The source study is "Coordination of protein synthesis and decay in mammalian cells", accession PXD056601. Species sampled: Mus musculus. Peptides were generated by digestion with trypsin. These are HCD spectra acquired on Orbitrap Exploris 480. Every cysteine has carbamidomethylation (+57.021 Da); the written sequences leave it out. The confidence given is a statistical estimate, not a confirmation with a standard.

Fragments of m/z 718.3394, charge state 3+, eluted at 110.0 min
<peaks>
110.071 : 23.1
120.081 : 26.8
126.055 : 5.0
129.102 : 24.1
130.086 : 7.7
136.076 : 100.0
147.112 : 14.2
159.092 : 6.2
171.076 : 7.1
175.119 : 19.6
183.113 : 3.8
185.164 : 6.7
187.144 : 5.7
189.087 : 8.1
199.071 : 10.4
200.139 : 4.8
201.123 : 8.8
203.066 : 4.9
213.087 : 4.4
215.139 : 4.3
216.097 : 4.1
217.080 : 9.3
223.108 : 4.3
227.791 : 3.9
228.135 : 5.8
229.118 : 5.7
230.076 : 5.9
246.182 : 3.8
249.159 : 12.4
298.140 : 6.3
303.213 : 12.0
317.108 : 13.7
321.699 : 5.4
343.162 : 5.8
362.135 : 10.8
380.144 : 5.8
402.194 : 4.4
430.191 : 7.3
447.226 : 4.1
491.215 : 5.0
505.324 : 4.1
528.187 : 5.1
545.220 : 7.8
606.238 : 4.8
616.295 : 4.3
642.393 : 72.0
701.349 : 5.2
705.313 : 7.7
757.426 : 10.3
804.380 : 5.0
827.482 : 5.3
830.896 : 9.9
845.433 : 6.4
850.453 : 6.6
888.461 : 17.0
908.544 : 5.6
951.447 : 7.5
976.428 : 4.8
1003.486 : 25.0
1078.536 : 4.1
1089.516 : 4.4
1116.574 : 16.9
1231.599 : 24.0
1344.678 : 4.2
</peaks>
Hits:
- ESYISDNLDLDMDPLEKR, probability 99%
Modified residues: none
Formula: C91H145N23O35S
Calculated monoisotopic mass: 2151.9994 Da
Precursor error: -1.4 ppm
Explained intensity: 62%
Species: Mus musculus
Residues whose order the peaks leave open: E1-S2, S5-N7, P14-E16
Labelled peaks: 136.076 = immonium Y | 175.119 = y1 | 183.113 = internal IS-H2O | 189.087 = a2 | 199.071 = b2-H2O | 200.139 = internal NL-CO | 201.123 = internal IS | 203.066 = internal SD | 213.087 = internal DP | 217.080 = b2 | 228.135 = internal NL | 229.118 = internal LD | 230.076 = internal DN | 303.213 = y2 | 317.108 = internal SDN | 321.699 = y5 2+ | 343.162 = internal DNL | 362.135 = b3-H2O | 380.144 = b3 | 430.191 = internal ISDN | 616.295 = y10 2+ | 642.393 = y5 | 757.426 = y6 | 830.896 = y14 2+ | 888.461 = y7 | 1003.486 = y8 | 1116.574 = y9 | 1231.599 = y10 | 1344.678 = y11